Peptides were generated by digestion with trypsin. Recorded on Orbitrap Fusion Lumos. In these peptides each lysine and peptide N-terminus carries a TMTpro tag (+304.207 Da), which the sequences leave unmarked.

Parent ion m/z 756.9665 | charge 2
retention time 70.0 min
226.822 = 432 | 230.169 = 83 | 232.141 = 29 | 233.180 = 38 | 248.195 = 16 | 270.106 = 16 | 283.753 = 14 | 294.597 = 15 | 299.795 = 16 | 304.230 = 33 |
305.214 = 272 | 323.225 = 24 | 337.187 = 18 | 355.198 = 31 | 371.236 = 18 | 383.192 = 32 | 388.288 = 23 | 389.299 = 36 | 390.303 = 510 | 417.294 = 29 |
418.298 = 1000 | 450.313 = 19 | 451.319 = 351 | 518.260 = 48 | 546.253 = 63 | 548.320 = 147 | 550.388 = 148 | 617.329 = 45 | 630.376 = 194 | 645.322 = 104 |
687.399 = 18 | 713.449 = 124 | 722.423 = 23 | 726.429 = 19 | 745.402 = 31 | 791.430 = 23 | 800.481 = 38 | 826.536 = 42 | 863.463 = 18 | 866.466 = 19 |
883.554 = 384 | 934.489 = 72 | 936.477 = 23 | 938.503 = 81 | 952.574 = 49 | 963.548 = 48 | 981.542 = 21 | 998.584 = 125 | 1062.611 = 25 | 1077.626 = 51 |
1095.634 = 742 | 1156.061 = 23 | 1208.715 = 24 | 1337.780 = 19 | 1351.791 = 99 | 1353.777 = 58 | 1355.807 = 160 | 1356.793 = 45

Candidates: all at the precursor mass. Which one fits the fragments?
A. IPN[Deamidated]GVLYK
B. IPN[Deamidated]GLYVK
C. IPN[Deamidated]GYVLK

Answer: B
The b and y ions that match come to 10 for A, 14 for B and 10 for C.

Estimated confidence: high, 99%
Peak identities: {"418.298": "b1", "1095.634": "y7", "390.303": "a1", "883.554": "y5", "451.319": "y1", "305.214": "intact tag", "630.376": "b3", "550.388": "y2", "548.320": "y7 2+", "998.584": "y6", "713.449": "y3", "645.322": "int(PN[Deamidated]GLYV)", "546.253": "int(PN[Deamidated]GLY)", "963.548": "b6", "826.536": "y4", "800.481": "b5", "383.192": "int(PN[Deamidated]GL)", "1062.611": "b7", "687.399": "b4", "270.106": "int(PN[Deamidated]G)"}